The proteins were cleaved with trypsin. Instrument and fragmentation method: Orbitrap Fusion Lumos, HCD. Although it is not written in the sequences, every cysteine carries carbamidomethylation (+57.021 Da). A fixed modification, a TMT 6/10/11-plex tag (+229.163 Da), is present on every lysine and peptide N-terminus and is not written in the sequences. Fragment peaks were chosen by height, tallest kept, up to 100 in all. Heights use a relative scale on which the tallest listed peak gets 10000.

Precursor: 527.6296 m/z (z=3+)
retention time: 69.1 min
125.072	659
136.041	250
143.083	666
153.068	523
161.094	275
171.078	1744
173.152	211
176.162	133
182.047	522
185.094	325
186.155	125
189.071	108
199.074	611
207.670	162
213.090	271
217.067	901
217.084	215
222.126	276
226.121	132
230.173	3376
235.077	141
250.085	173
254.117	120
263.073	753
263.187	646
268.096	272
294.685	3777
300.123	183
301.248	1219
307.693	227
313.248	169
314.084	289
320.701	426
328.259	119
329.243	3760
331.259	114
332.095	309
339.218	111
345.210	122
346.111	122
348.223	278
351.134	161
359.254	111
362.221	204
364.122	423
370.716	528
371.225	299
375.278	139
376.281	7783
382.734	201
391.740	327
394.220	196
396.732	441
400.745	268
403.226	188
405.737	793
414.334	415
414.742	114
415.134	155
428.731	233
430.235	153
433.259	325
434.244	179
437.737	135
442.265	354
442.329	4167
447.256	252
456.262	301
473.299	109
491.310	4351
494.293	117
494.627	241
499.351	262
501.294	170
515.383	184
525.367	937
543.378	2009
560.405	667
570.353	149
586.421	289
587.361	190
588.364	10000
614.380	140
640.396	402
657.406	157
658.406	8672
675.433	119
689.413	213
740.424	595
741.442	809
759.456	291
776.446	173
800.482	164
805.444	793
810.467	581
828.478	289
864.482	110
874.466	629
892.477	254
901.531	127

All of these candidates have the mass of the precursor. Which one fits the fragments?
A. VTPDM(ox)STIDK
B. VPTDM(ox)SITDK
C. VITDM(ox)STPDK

C, namely VITDM(ox)STPDK. b and y ions matched to peaks: 4 for A, 4 for B and 13 for C.

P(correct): 0.99
Ion assignments:
376.281,y1
491.310,y2
588.364,y3
294.685,y3²⁺
689.413,y4
345.210,y4²⁺
776.446,y5
329.243,b1
442.329,b2
543.378,b3
658.406,b4
805.444,b5
892.477,b6
359.254,y1-NH3
473.299,y2-H2O
570.353,y3-H2O
525.367,b3-H2O
640.396,b4-H2O
741.442,b5-CH4SO
828.478,b6-CH4SO
874.466,b6-H2O
301.248,a1
414.334,a2
515.383,a3
864.482,a6
185.094,internal PD-CO
199.074,internal TD-H2O
213.090,internal PD
217.067,internal M(ox)S-H2O
217.084,internal TD
235.077,internal M(ox)S
263.073,internal DM(ox)
346.111,internal TDM(ox)-H2O
364.122,internal TDM(ox)
230.173,tag ion